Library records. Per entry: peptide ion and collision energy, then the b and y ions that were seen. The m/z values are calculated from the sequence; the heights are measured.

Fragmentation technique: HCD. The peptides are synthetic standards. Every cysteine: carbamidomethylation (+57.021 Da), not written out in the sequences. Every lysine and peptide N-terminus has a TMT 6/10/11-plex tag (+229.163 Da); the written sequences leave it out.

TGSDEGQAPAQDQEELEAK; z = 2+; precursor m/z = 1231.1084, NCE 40
	m=331.218 i=16 = b1
	m=376.276 i=53 = y1
	m=388.239 i=11 = b2
	m=447.313 i=59 = y2
	m=475.271 i=10 = b3
	m=576.355 i=32 = y3
	m=590.298 i=98 = b4
	m=689.440 i=29 = y4
	m=719.341 i=30 = b5
	m=776.362 i=30 = b6
	m=818.482 i=21 = y5
	m=904.421 i=100 = b7
	m=975.458 i=70 = b8
	m=1072.511 i=5 = b9
	m=1075.583 i=24 = y7
	m=1143.548 i=9 = b10
	m=1190.610 i=14 = y8
	m=1271.607 i=6 = b11
	m=1318.669 i=5 = y9
	m=1386.633 i=13 = b12
	m=1389.706 i=5 = y10
	m=1486.759 i=29 = y11
	m=1557.796 i=6 = y12
	m=1643.735 i=4 = b14
	m=1871.918 i=3 = y15

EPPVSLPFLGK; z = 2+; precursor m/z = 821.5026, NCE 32
	m=359.213 i=64 = b1
	m=376.276 i=4 = y1
	m=433.297 i=12 = y2
	m=456.266 i=7 = b2
	m=546.381 i=5 = y3
	m=593.873 i=3 = y9^2
	m=642.400 i=100 = y10^2
	m=652.387 i=7 = b4
	m=693.450 i=2 = y4
	m=739.419 i=9 = b5
	m=790.502 i=52 = y5
	m=852.503 i=14 = b6
	m=903.586 i=6 = y6
	m=990.619 i=11 = y7
	m=1089.687 i=2 = y8
	m=1096.624 i=2 = b8
	m=1186.740 i=7 = y9
	m=1209.708 i=3 = b9
	m=1266.729 i=1 = b10
	m=1283.792 i=41 = y10

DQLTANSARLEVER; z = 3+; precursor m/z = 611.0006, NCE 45
	m=175.119 i=100 = y1
	m=304.162 i=6 = y2
	m=345.197 i=49 = b1
	m=401.233 i=2 = y6^2
	m=403.230 i=18 = y3
	m=436.751 i=2 = y7^2
	m=473.256 i=59 = b2
	m=480.267 i=4 = y8^2
	m=532.273 i=10 = y4
	m=537.289 i=2 = y9^2
	m=572.807 i=2 = y10^2
	m=586.340 i=23 = b3
	m=593.823 i=5 = b9^2
	m=623.331 i=2 = y11^2
	m=645.357 i=14 = y5
	m=650.365 i=1 = b10^2
	m=679.873 i=1 = y12^2
	m=687.387 i=12 = b4
	m=714.886 i=6 = b11^2
	m=743.902 i=5 = y13^2
	m=758.425 i=6 = b5
	m=828.941 i=2 = b13^2
	m=872.468 i=4 = b6
	m=959.500 i=1 = b7
	m=1030.537 i=1 = b8
	m=1186.638 i=1 = b9

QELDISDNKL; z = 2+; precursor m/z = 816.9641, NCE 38
	m=358.229 i=49 = b1
	m=487.271 i=57 = b2
	m=489.360 i=17 = y2
	m=600.355 i=20 = b3
	m=603.403 i=71 = y3
	m=715.382 i=100 = b4
	m=718.430 i=14 = y4
	m=751.417 i=11 = b9^2
	m=805.462 i=34 = y5
	m=828.466 i=20 = b5
	m=915.498 i=9 = b6
	m=918.546 i=29 = y6
	m=1030.525 i=31 = b7
	m=1033.573 i=14 = y7
	m=1144.568 i=9 = b8
	m=1146.657 i=11 = y8
	m=1275.699 i=11 = y9

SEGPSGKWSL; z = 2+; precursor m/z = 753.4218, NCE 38
	m=219.134 i=2 = y2
	m=317.202 i=55 = b1
	m=405.213 i=2 = y3
	m=446.245 i=100 = b2
	m=503.266 i=43 = b3
	m=530.803 i=1 = y8^2
	m=551.319 i=75 = b7^2
	m=600.319 i=3 = b4
	m=644.359 i=41 = b8^2
	m=687.351 i=20 = b5
	m=687.875 i=39 = b9^2
	m=762.471 i=11 = y4
	m=819.493 i=20 = y5
	m=906.525 i=7 = y6
	m=1003.577 i=23 = y7
	m=1060.599 i=45 = y8
	m=1189.641 i=19 = y9

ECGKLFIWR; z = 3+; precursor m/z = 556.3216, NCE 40
	m=175.119 i=100 = y1
	m=359.213 i=23 = b1
	m=361.198 i=16 = y2
	m=467.265 i=57 = b4^2
	m=474.282 i=10 = y3
	m=519.243 i=7 = b2
	m=523.807 i=74 = b5^2
	m=546.350 i=2 = y6^2
	m=574.861 i=7 = y7^2
	m=576.265 i=4 = b3
	m=597.341 i=98 = b6^2
	m=621.351 i=13 = y4
	m=653.883 i=27 = b7^2
	m=654.876 i=27 = y8^2
	m=734.435 i=11 = y5
	m=746.923 i=15 = b8^2
	m=933.523 i=2 = b4
	m=1046.607 i=2 = b5
	m=1193.675 i=2 = b6
	m=1306.759 i=1 = b7
	m=1308.745 i=3 = y8

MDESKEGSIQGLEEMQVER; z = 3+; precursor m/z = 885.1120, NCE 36
	m=175.119 i=100 = y1
	m=304.162 i=12 = y2
	m=361.211 i=22 = b1
	m=403.230 i=11 = y3
	m=476.238 i=64 = b2
	m=525.289 i=16 = b5^2
	m=531.289 i=12 = y4
	m=589.810 i=23 = b6^2
	m=605.280 i=23 = b3
	m=618.321 i=18 = b7^2
	m=661.837 i=68 = b8^2
	m=662.329 i=76 = y5
	m=692.312 i=8 = b4
	m=718.379 i=36 = b9^2
	m=782.408 i=47 = b10^2
	m=791.372 i=36 = y6
	m=810.919 i=53 = b11^2
	m=867.461 i=31 = b12^2
	m=920.414 i=22 = y7
	m=931.982 i=33 = b13^2
	m=981.512 i=6 = y15^2
	m=996.503 i=43 = b14^2
	m=1025.028 i=13 = y16^2
	m=1033.498 i=11 = y8
	m=1062.024 i=7 = b15^2
	m=1089.549 i=21 = y17^2
	m=1090.520 i=61 = y9
	m=1126.053 i=10 = b16^2
	m=1147.063 i=10 = y18^2
	m=1178.613 i=4 = b6
	m=1218.578 i=28 = y10
	m=1235.634 i=5 = b7
	m=1240.109 i=24 = b18^2
	m=1322.666 i=5 = b8
	m=1331.662 i=11 = y11
	m=1418.694 i=9 = y12
	m=1475.716 i=24 = y13
	m=1604.758 i=8 = y14

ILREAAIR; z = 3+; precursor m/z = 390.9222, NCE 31
	m=175.119 i=100 = y1
	m=288.203 i=20 = y2
	m=306.723 i=40 = b3^2
	m=343.254 i=67 = b1
	m=359.240 i=47 = y3
	m=371.245 i=47 = b4^2
	m=406.763 i=27 = b5^2
	m=414.756 i=27 = y7^2
	m=430.277 i=60 = y4
	m=442.282 i=100 = b6^2
	m=456.338 i=33 = b2
	m=498.824 i=40 = b7^2
	m=559.320 i=47 = y5
	m=883.556 i=13 = b6

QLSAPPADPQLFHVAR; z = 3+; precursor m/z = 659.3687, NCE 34
	m=120.081 i=2 = immonium F
	m=175.119 i=6 = y1
	m=241.645 i=4 = y4^2
	m=246.156 i=6 = y2
	m=345.224 i=6 = y3
	m=358.229 i=10 = b1
	m=371.722 i=2 = y6^2
	m=435.751 i=3 = y7^2
	m=471.313 i=9 = b2
	m=482.283 i=14 = y4
	m=484.277 i=42 = y8^2
	m=541.791 i=4 = y9^2
	m=558.345 i=26 = b3
	m=625.836 i=4 = y11^2
	m=629.382 i=100 = b4
	m=726.435 i=3 = b5
	m=742.436 i=20 = y6
	m=870.494 i=7 = y7
	m=894.525 i=3 = b7
	m=967.547 i=29 = y8
	m=1009.552 i=17 = b8
	m=1082.574 i=3 = y9
	m=1153.611 i=2 = y10
	m=1250.664 i=5 = y11

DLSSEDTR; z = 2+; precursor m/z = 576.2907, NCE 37
	m=175.119 i=13 = y1
	m=276.167 i=100 = y2
	m=391.194 i=2 = y3
	m=458.281 i=6 = b2
	m=545.313 i=7 = b3
	m=632.345 i=5 = b4
	m=694.300 i=2 = y6
	m=761.388 i=9 = b5
	m=807.384 i=8 = y7
	m=876.415 i=58 = b6
	m=977.462 i=3 = b7

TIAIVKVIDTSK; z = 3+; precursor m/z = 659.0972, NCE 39
	m=331.218 i=71 = b1
	m=376.276 i=30 = y1
	m=444.302 i=54 = b2
	m=463.308 i=26 = y2
	m=515.339 i=100 = b3
	m=542.878 i=44 = b6^2
	m=564.355 i=84 = y3
	m=592.413 i=24 = b7^2
	m=624.900 i=11 = y7^2
	m=628.423 i=71 = b4
	m=648.955 i=10 = b8^2
	m=674.434 i=13 = y8^2
	m=679.382 i=42 = y4
	m=706.468 i=34 = b9^2
	m=727.492 i=38 = b5
	m=730.976 i=11 = y9^2
	m=756.992 i=3 = b10^2
	m=766.495 i=12 = y10^2
	m=792.466 i=40 = y5
	m=800.508 i=2 = b11^2
	m=823.037 i=8 = y11^2
	m=891.535 i=29 = y6
	m=1084.749 i=3 = b6
	m=1183.818 i=2 = b7
	m=1248.793 i=6 = y7
	m=1347.861 i=4 = y8
	m=1411.929 i=2 = b9
	m=1460.945 i=2 = y9

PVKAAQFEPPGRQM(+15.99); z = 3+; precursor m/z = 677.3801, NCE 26
	m=166.053 i=4 = y1
	m=351.174 i=9 = y6^2
	m=392.278 i=4 = b3^2
	m=427.797 i=4 = b4^2
	m=463.315 i=17 = b5^2
	m=527.345 i=21 = b6^2
	m=600.879 i=15 = b7^2
	m=604.287 i=2 = y5
	m=665.400 i=100 = b8^2
	m=701.340 i=40 = y6
	m=713.927 i=4 = b9^2
	m=830.383 i=4 = y7
	m=869.014 i=2 = b12^2
	m=977.451 i=2 = y8
	m=1105.510 i=2 = y9

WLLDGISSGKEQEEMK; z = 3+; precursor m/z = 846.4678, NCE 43
	m=376.276 i=53 = y1
	m=416.250 i=100 = b1
	m=507.316 i=22 = y2
	m=529.334 i=47 = b2
	m=636.359 i=13 = y3
	m=642.418 i=13 = b3
	m=718.895 i=3 = y8^2
	m=757.445 i=34 = b4
	m=758.450 i=13 = b10^2
	m=765.401 i=8 = y4
	m=805.927 i=4 = y10^2
	m=814.466 i=21 = b5
	m=822.972 i=2 = b11^2
	m=890.979 i=6 = y12^2
	m=893.460 i=8 = y5
	m=927.550 i=6 = b6
	m=948.493 i=2 = y13^2
	m=951.522 i=3 = b13^2
	m=1014.582 i=3 = b7
	m=1022.503 i=4 = y6

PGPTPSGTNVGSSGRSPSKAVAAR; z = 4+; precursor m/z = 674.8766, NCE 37
	m=175.119 i=50 = y1
	m=384.244 i=50 = b2
	m=514.824 i=17 = y8^2
	m=553.655 i=17 = y15^3
	m=558.340 i=17 = y9^2
	m=582.345 i=100 = b4
	m=591.669 i=17 = y16^3
	m=625.352 i=17 = y17^3
	m=644.359 i=8 = y18^3
	m=664.902 i=8 = y11^2
	m=705.720 i=50 = y20^3
	m=708.418 i=8 = y12^2
	m=751.934 i=17 = y13^2
	m=766.430 i=17 = b6
	m=771.754 i=8 = y22^3
	m=780.444 i=83 = y14^2
	m=791.413 i=8 = b15^2
	m=817.783 i=17 = b22^3
	m=823.451 i=42 = b7
	m=829.979 i=17 = y15^2
	m=841.462 i=25 = b23^3
	m=887.000 i=17 = y16^2
	m=924.499 i=8 = b8
	m=1009.551 i=8 = y19^2
	m=1038.542 i=17 = b9
	m=1058.077 i=25 = y20^2
	m=1185.638 i=8 = y23^2